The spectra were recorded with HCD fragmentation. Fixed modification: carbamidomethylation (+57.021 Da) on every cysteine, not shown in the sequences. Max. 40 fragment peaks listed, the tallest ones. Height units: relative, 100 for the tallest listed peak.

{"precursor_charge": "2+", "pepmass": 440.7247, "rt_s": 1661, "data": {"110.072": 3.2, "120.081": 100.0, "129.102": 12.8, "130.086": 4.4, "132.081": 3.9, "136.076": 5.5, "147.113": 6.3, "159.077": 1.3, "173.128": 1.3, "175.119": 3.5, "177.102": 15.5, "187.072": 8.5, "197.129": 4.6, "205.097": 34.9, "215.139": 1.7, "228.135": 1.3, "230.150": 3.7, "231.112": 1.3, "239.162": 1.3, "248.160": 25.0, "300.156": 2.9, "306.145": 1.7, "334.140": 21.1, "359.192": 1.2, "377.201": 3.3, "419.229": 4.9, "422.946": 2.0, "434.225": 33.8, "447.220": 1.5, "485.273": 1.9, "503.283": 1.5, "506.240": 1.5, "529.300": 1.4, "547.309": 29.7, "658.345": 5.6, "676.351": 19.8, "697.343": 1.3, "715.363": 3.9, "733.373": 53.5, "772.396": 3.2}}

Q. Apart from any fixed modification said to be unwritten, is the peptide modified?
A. None.

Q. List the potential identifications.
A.
1. FGEIGETK - 99%

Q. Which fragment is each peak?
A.
- 120.081: imm. F
- 129.102: y1-H2O
- 130.086: y1-NH3
- 147.113: y1
- 159.077: int. GE-CO
- 177.102: a2
- 187.072: int. GE
- 205.097: b2
- 230.150: y2-H2O
- 248.160: y2
- 300.156: int. GEI
- 306.145: a3
- 334.140: b3
- 359.192: y3-H2O
- 377.201: y3
- 419.229: a4
- 434.225: y4
- 447.220: b4
- 529.300: y5-H2O
- 547.309: y5
- 658.345: y6-H2O
- 676.351: y6
- 715.363: y7-H2O
- 733.373: y7

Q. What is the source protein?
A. Outer dynein arm-docking complex subunit 4 (ODAD4, Q96NG3), residues 654 to 661.